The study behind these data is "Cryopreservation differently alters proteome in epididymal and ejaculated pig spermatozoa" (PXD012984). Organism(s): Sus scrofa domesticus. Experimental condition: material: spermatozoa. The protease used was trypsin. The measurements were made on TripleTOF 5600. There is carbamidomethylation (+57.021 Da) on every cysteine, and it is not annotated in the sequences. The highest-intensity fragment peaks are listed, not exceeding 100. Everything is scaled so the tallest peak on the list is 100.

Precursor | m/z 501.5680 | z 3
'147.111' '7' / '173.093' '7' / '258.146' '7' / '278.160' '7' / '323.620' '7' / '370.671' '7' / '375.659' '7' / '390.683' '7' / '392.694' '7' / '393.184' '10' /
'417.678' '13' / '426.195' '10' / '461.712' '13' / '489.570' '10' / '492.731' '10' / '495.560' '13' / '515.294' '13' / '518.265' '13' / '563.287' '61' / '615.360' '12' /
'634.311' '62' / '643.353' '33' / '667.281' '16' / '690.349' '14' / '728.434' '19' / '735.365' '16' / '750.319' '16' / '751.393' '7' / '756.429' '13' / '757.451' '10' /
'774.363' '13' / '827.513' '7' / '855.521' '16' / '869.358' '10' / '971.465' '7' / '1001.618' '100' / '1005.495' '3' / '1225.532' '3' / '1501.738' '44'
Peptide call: AAHSEGNTTAGLDMK
Estimated confidence: 99%
Close rivals: -
Modified residues: none
Calculated mass: 1501.6831 Da
Intensity explained: 36%
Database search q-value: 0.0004
Measured neutral mass: 1501.682 Da
Residues whose order the peaks leave open: A1-N7, G11-L12
Annotation: {"147.111": "y1+", "375.659": "b8-H2O++", "393.184": "y3+", "461.712": "b10-H2O++", "495.560": "parent-H2O+++", "563.287": "y5+", "634.311": "y6+", "667.281": "b7+", "735.365": "y7+", "750.319": "b8-H2O+", "869.358": "b9+", "1225.532": "b13+"}